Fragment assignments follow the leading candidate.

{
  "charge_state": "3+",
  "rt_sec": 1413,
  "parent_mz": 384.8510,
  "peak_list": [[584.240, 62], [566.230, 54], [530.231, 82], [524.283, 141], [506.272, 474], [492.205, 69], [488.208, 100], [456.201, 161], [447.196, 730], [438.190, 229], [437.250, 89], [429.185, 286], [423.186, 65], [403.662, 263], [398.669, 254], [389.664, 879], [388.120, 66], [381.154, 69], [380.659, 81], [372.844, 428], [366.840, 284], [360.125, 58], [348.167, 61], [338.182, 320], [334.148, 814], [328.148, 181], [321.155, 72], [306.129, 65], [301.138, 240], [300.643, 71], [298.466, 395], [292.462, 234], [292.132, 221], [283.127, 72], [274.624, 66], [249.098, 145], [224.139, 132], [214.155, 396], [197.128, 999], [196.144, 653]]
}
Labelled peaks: y(2) +YR 338.182, y(3) +V 437.250, y(4) +S 524.283, y(7)^2 +PE(al)H 456.201, b(4) 492.205, y(2)-NH3 321.155, y(4)-H2O 506.272, y(6)-H2O^2 398.669, y(7)-H2O^2 447.196, b(2)-H2O 224.139, b(5)-H2O^2 306.129, a(2) 214.155, int PE(al)H 388.120
Potential peptides:
1) QIPEHSVYR, carrying an aluminium ion in place of three protons (+23.958 Da) at an undetermined site (90%)
Protein's organism: Chaetomium thermophilum
Measured neutral mass: 1151.531 Da

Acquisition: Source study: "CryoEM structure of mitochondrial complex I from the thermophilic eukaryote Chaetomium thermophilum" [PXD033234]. The biological source of the sample is Thermochaetoides thermophila. Experimental condition: material: purified mitochondrial complex I. Protease used: trypsin. MS2 spectra: HCD, acquired on Orbitrap Fusion Lumos.